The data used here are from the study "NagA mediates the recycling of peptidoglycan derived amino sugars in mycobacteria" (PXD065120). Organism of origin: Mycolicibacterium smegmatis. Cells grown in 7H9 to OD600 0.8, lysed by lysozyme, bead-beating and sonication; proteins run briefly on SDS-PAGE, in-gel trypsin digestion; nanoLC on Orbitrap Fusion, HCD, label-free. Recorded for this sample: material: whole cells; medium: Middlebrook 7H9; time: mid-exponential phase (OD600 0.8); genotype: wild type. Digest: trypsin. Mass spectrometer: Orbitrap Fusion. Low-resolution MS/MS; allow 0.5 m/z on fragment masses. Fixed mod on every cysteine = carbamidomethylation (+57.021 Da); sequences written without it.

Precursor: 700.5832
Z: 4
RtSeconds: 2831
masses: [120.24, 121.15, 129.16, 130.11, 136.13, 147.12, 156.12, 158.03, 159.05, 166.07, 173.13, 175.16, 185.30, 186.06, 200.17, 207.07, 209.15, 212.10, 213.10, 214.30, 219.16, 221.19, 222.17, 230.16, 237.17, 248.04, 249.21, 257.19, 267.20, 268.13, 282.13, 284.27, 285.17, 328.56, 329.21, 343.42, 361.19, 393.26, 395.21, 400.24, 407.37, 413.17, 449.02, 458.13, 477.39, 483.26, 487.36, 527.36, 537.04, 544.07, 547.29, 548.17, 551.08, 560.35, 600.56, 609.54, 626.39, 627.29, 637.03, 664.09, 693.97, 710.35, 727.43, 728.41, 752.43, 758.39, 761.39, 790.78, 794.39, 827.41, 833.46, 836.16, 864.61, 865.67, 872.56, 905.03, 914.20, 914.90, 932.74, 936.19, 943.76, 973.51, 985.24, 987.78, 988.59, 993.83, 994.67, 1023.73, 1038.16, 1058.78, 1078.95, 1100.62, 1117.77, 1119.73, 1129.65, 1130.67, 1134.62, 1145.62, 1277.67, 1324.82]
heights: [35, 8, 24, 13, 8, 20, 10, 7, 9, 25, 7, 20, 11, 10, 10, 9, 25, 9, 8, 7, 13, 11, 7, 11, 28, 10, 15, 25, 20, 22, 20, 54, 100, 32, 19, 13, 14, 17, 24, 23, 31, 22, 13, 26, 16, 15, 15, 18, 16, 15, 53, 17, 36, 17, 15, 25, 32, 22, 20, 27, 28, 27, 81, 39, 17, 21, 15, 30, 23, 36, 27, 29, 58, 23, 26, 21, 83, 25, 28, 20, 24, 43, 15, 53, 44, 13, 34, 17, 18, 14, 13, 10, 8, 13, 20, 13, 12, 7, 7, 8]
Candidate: FHFDHETGEIGERN[Deamidated]GVFVTNVEHK, 0.90
Modified residues: deamidation on N14; Chemical formula: C124H179N35O40; Calculated monoisotopic mass: 2798.3049 Da; Intensity explained: 46%; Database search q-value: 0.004; Protein match: Broad-specificity linear acyl-CoA dehydrogenase FadE5 (fadE5, Q3L887); Position in protein: 235-258; Taxon: Mycolicibacterium smegmatis
Assignments: 285.17 -> b2+, 914.20 -> b16++, 727.43 -> y6+, 864.61 -> b15++, 284.27 -> y2+, 547.29 -> b4+, 987.78 -> b17++, 973.51 -> y8+, 728.41 -> y6+ isotope, 551.08 -> b9++, 120.24 -> imm. F, 626.39 -> y5+, 407.37 -> b6++, 836.16 -> b14++, 710.35 -> y6-NH3+, 257.19 -> a2+, 943.76 -> y17++, 129.16 -> y1-H2O+, 395.21 -> y3-H2O+, 413.17 -> y3+, 905.03 -> b16-H2O++, 147.12 -> y1+, 267.20 -> b2-H2O+ or y2-NH3+, 1129.65 -> y10+, 548.17 -> b4+ isotope, 537.04 -> y9++, 487.36 -> y8++, 1058.78 -> y19++, 1130.67 -> y10+ isotope, 1100.62 -> b9+